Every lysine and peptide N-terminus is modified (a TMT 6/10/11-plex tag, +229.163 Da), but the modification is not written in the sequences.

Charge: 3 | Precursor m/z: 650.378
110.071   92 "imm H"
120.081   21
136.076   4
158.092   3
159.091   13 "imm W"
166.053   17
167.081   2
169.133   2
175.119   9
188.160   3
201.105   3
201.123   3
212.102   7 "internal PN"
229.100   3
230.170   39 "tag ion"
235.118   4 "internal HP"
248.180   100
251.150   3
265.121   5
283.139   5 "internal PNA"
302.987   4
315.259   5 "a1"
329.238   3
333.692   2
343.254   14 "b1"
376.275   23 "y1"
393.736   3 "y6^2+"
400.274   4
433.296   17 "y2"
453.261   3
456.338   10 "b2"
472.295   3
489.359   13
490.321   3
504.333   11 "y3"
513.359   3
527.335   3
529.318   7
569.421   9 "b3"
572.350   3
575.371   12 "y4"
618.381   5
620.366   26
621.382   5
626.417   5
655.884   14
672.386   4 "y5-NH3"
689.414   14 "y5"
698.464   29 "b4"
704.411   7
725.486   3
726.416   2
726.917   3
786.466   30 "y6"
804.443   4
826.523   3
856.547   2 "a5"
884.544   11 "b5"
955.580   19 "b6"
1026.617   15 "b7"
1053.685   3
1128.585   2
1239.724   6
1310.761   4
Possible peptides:
1. LLLEWAAHPNAAGK (confidence 99%)
Mods: only the fixed ones; Formula: C85[13C]8H147N21[15N]2O22; Intensity explained: 55%; Order not fixed by the main ion series: none

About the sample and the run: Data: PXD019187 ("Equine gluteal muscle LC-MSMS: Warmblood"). The specimen is from Equus caballus. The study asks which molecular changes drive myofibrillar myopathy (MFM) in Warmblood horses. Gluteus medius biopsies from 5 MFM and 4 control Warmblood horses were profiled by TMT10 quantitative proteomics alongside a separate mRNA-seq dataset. Sample details: strain: Warmblood; material: gluteus medius muscle; mixed groups: myofibrillar myopathy and control horses in one TMT10 set; extract: RIPA buffer protein extract, tryptic peptides. The digesting enzyme was trypsin. Spectra were acquired on Q Exactive HF.